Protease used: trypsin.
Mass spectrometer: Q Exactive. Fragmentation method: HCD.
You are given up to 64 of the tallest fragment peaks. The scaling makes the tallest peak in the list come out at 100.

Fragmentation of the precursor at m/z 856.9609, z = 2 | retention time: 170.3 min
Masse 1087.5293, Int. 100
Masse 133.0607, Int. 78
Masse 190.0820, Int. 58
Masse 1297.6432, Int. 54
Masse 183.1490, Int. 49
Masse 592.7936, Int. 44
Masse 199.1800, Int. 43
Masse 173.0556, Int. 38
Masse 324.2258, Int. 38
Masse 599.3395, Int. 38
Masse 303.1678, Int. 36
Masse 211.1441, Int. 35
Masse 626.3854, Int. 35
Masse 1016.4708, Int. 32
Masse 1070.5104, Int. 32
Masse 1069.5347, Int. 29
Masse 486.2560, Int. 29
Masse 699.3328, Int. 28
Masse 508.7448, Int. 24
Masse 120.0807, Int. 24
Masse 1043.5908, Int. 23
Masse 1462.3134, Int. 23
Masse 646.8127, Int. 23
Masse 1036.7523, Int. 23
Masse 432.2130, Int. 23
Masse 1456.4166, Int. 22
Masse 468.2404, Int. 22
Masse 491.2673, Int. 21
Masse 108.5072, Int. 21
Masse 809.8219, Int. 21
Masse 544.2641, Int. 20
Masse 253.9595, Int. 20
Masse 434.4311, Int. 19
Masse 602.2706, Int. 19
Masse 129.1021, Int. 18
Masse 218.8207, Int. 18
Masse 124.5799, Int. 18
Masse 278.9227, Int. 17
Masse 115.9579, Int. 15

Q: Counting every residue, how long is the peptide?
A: It contains 17 residues.

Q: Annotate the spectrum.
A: [(133.0607, "y1 +N"), (190.0820, "y2 +G"), (303.1678, "y3 +I"), (626.3854, "y6 +PIL"), (486.2560, "b5"), (599.3395, "b6 +I"), (1087.5293, "b11"), (173.0556, "y2-NH3"), (468.2404, "b5-H2O"), (1070.5104, "b11-NH3"), (129.1021, "a2"), (183.1490, "PI-CO internal"), (211.1441, "PI internal"), (324.2258, "PIL internal")]

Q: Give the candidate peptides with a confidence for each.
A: VGDTIISSNEAPILIGN (confident)

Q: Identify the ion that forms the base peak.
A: m/z 1087.5293 is b11: the first 11 residues (VGDTIISSNEA), charge 1+.

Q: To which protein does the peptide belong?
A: Large ribosomal subunit protein uL2c (rpl2, P60407), residues 112 to 128.

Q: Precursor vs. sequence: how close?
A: We calculate m/z 856.9569, so the error is +4.7 ppm.

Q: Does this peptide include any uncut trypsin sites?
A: The peptide contains none.